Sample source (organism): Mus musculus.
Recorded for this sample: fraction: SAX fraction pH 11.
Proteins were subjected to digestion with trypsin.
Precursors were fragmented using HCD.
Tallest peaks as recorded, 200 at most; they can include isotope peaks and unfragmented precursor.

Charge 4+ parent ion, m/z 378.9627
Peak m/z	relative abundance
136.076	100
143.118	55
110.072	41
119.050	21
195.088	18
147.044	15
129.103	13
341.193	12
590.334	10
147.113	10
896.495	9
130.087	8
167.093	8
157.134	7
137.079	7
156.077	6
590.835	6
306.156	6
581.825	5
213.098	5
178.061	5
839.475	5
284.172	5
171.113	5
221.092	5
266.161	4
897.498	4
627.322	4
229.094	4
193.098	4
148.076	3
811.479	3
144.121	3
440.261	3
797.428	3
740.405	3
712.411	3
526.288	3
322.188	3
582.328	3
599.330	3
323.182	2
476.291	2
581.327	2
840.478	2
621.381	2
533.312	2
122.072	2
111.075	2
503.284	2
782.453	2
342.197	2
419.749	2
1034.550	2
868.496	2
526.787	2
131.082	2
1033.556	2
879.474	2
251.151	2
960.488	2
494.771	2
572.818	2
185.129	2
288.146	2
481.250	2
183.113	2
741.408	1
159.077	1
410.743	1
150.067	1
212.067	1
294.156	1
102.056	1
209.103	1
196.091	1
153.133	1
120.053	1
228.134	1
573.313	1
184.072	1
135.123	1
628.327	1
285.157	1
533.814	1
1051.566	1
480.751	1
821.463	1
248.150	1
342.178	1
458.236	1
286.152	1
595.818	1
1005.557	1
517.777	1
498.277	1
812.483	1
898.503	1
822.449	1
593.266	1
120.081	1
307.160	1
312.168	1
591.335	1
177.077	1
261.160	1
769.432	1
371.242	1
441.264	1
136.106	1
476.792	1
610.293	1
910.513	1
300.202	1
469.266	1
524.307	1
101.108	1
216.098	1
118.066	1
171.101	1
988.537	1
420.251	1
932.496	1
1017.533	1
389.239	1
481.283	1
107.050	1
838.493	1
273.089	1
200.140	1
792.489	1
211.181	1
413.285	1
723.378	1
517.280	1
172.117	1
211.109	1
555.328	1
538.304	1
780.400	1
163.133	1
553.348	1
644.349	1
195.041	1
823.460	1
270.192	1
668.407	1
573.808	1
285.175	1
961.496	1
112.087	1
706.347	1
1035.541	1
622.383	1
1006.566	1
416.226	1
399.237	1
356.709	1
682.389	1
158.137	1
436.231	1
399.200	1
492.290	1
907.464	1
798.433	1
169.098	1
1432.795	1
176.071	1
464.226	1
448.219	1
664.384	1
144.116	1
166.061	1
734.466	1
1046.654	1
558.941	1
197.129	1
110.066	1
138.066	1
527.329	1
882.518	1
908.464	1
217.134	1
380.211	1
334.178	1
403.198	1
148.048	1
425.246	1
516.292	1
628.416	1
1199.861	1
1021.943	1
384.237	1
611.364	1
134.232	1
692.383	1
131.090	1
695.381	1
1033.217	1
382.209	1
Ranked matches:
1) YGINNIRELVGHK | 99%
Chemical formula: C67H109N21O19
Matched intensity: 64%
Backbone bonds with an ion: 11 of 12
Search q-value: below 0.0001
Organism: Mus musculus
Residues whose order the peaks leave open: Y1-G2
Explained peaks: 101.108 imm(K), 102.056 imm(E), 110.072 imm(H), 111.075 imm(H) isotope, 112.087 imm(R-17), 129.103 y1-18, 130.087 y1-17, 131.090 y1-17 isotope, 136.076 imm(Y), 137.079 imm(Y) isotope, 143.118 internal GI-28, 144.121 internal GI-28 isotope, 147.113 y1, 167.093 internal GH-28, 171.101 y3^2, 171.113 internal GI, 172.117 internal GI isotope, 193.098 a2, 195.088 internal GH, 196.091 internal GH isotope, 221.092 b2, 228.134 y6^3, 229.094 internal NN, 266.161 y2-18, 270.192 internal IR, 284.172 y2, 285.157 internal GIN, 285.175 y2 isotope, 286.152 internal RE, 294.156 internal VGH, 323.182 y3-18, 334.178 b3, 341.193 y3, 342.178 internal INN, 342.197 y3 isotope, 384.237 internal NIR, 399.200 internal GINN, 399.237 internal IRE, 410.743 y7-18^2, 416.226 b7^2, 419.749 y7^2, 420.251 y7^2 isotope, 440.261 y4, 441.264 y4 isotope, 448.219 b4, 476.291 y8^2, 476.792 y8^2 isotope, 480.751 b8^2, 498.277 internal NNIR, 524.307 y9-18^2, 533.312 y9^2, 533.814 y9^2 isotope, 553.348 y5, 581.327 y10-18^2, 581.825 y10-17^2, 582.328 y10-17^2 isotope, 590.334 y10^2, 590.835 y10^2 isotope, 591.335 y10^2 2nd isotope, 664.384 y6-18, 682.389 y6, 821.463 y7-17, 838.493 y7, 932.496 a8, 960.488 b8, 961.496 b8 isotope